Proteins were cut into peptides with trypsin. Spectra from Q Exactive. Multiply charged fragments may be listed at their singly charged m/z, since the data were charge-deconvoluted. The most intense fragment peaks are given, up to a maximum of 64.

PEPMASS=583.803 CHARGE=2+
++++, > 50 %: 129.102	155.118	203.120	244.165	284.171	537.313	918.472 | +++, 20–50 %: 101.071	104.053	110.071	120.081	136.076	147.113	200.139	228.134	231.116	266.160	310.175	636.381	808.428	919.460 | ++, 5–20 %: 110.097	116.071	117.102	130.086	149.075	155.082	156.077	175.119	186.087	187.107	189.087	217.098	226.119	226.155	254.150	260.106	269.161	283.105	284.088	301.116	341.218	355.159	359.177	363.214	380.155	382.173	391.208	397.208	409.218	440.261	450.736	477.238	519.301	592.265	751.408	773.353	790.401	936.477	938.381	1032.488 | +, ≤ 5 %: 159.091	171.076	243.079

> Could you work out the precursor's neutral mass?
First m/z − 1.00728, then × 2: 1165.591 Da.

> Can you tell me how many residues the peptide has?
The peptide has 11 residues.

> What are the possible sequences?
VMQGDVPGVHK
Est. probability: 99%

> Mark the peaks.
101.071 [imm. Q], 104.053 [imm. M], 110.071 [imm. H], 129.102 [y1-18], 130.086 [y1-17], 147.113 [y1], 155.082 [int. PG], 186.087 [int. QG], 203.120 [a2], 231.116 [b2], 254.150 [int. VPG], 260.106 [int. MQ], 266.160 [y2-18], 269.161 [y5^2], 284.171 [y2], 301.116 [int. QGD], 359.177 [b3], 391.208 [int. PGVH], 440.261 [y4], 537.313 [y5], 636.381 [y6], 751.408 [y7], 808.428 [y8], 918.472 [y9-18], 919.460 [y9-17]

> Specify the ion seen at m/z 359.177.
At m/z 359.177: b3, corresponding to the first 3 residues (VMQ), charge 1+.

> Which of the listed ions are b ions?
b2 and b3.

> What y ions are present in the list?
y1, y2, y4, y5, y6, y7 and y8.

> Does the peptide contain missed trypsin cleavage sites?
There are none.